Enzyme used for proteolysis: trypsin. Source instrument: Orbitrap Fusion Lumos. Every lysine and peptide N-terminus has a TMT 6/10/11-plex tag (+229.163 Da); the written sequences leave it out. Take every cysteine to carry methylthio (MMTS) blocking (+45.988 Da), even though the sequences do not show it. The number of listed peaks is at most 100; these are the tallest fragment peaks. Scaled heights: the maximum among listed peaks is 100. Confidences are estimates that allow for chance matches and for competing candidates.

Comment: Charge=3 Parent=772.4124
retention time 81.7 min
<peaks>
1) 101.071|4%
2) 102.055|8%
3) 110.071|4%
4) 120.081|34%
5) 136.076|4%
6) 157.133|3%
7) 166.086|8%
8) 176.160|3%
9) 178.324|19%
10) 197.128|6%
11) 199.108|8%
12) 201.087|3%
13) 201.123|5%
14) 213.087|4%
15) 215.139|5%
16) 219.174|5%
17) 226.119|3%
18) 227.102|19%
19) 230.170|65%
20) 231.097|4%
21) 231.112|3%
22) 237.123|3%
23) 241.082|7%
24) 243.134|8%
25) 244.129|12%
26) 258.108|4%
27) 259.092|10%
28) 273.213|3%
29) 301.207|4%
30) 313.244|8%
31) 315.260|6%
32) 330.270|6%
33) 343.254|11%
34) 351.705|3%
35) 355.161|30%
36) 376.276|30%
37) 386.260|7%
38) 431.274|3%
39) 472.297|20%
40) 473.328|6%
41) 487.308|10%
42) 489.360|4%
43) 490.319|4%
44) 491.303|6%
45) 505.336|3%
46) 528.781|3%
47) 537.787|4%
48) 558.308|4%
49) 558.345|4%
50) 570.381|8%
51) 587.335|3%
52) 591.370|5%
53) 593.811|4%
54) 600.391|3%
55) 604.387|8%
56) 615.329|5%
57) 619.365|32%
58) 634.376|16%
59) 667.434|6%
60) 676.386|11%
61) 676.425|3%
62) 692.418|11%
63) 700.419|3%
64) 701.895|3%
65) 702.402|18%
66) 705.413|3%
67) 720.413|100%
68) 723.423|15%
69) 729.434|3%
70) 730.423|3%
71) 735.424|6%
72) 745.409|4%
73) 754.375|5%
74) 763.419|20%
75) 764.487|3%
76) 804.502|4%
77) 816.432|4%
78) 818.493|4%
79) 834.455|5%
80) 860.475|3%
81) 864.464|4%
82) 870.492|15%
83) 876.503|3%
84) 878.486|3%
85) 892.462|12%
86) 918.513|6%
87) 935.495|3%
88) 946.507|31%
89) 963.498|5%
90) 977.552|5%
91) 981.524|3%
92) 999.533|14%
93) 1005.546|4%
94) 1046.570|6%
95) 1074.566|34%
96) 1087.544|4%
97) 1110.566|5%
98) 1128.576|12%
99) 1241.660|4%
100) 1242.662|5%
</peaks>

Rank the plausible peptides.
  IEFTPEQIEEFKEAF | 99%

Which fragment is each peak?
[(101.071, "immonium Q"), (102.055, "immonium E"), (120.081, "immonium F"), (166.086, "y1"), (230.170, "intact tag"), (237.123, "y2"), (315.260, "a1"), (343.254, "b1"), (355.161, "int. PEQ"), (472.297, "b2"), (558.345, "int. KEA"), (591.370, "a3"), (619.365, "b3"), (634.376, "int. EFK"), (692.418, "a4"), (702.402, "b4-H2O"), (705.413, "y4-H2O"), (720.413, "b4"), (723.423, "y4"), (763.419, "int. EEFK"), (870.492, "y5"), (918.513, "a6"), (946.507, "b6"), (981.524, "y6-H2O"), (999.533, "y6"), (1046.570, "a7"), (1074.566, "b7"), (1110.566, "y7-H2O"), (1128.576, "y7"), (1241.660, "y8"), (1242.662, "y8 iso1")]

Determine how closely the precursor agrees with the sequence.
From the calculated m/z, 772.4119, an error of +0.7 ppm follows.

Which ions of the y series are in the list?
y1, y2, y4, y5, y6, y7 and y8.